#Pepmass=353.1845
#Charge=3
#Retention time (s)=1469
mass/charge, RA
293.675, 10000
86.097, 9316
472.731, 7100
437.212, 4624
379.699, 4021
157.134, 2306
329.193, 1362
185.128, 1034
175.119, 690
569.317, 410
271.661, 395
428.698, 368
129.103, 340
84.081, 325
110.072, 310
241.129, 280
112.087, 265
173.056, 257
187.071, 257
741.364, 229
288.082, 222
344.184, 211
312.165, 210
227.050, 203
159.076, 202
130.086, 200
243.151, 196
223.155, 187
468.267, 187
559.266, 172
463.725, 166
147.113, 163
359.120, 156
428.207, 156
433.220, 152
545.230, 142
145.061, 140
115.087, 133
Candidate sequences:
- LADGDTRPGR [99%]
PTMs: none
Molecular formula: C42H72N16O16
Precursor error: +0.4 ppm
Intensity explained: 93%
Neutral mass: 1056.532 Da
What each peak is: 175.119 is y1 +R, 329.193 is y3 +PG, 243.151 is y4++ +R, 293.675 is y5++ +T, 379.699 is y7++ +GD, 437.212 is y8++ +D, 472.731 is y9++ +A, 185.128 is b2 +LA, 312.165 is y3-NH3, 468.267 is y4-NH3, 569.317 is y5-NH3, 741.364 is y7-NH3, 428.207 is y8-H2O++, 428.698 is y8-NH3++, 463.725 is y9-H2O++, 157.134 is a2, 145.061 is internal DG-CO, 159.076 is internal AD-CO, 173.056 is internal DG, 187.071 is internal AD, 288.082 is internal DGD, 359.120 is internal ADGD, 86.097 is imm(L/I), 112.087 is imm(R-NH3)

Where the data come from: Sample from Pseudomonas aeruginosa PAO1. Cells lysed by sonication; protein precipitated with ammonium acetate in methanol, reduced, alkylated and digested with trypsin; nanoLC-MS/MS on an EASY-nLC 1000 with a Q Exactive Plus, label-free shotgun proteomics. Sample conditions: strain: PAO1; material: cell lysate; medium: iron-starvation medium. Digested with trypsin.